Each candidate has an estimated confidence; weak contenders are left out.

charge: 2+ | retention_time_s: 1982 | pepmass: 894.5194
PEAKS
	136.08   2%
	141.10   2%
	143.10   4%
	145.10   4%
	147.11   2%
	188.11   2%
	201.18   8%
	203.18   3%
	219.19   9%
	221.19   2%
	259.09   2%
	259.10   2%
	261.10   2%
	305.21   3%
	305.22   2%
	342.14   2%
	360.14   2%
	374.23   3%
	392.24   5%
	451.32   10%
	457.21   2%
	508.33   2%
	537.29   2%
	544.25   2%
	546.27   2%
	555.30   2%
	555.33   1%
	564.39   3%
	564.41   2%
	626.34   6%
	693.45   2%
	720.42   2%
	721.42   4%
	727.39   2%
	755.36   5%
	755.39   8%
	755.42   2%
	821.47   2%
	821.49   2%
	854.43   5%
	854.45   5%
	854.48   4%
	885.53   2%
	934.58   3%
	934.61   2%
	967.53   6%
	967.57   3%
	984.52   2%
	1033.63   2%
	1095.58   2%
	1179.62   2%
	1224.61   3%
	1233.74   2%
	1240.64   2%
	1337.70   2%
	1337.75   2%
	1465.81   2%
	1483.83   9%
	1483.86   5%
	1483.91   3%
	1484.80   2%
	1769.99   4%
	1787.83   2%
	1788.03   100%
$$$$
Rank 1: [iTRAQ8plex]-SYAEVLQELK[iTRAQ8plex]
Confidence: secure, 99%
Modified residues: an iTRAQ 8-plex tag on the N-terminus and an iTRAQ 8-plex tag on K10; Precursor error: -2.7 ppm; Matched intensity: 58%; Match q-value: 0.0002; Order taken from the database: none
Fragment ions: 136.08 [immonium Y]; 392.24 [b1]; 451.32 [y1]; 508.33 [y6-H2O++]; 537.29 [b2-H2O]; 555.30 [b2]; 564.41 [y2]; 626.34 [b3]; 693.45 [y3]; 727.39 [a4]; 755.39 [b4]; 821.49 [y4]; 854.45 [b5]; 885.53 [prec-H2O++]; 934.58 [y5]; 967.53 [b6]; 1033.63 [y6]; 1095.58 [b7]; 1224.61 [b8]; 1233.74 [y8]; 1337.70 [b9]; 1788.03 [prec]

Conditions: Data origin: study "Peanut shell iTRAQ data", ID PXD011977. The analysed material came from Arachis hypogaea. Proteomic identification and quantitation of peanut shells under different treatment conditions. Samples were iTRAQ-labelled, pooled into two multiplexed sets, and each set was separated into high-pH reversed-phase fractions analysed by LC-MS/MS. Conditions of this sample: run type: fraction series; material: shell; extract: high-pH reversed-phase peptide fraction; itraq channels: mixed treatment conditions. Digestion protease: trypsin. Spectrometer: TripleTOF 5600.